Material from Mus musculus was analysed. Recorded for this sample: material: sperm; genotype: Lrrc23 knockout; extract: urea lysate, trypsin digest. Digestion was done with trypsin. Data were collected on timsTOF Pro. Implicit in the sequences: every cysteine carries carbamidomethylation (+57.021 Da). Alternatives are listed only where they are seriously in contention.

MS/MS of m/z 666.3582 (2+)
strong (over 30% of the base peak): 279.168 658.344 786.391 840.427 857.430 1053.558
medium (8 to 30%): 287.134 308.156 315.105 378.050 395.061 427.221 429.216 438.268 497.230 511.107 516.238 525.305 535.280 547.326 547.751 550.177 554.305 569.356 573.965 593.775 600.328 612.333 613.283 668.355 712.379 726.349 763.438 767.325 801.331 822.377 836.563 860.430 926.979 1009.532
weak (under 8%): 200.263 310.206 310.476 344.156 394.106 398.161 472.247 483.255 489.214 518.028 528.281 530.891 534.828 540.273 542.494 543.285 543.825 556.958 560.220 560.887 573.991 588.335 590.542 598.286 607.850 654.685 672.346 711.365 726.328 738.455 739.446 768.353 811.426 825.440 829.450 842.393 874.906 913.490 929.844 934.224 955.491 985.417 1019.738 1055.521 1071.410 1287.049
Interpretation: unassigned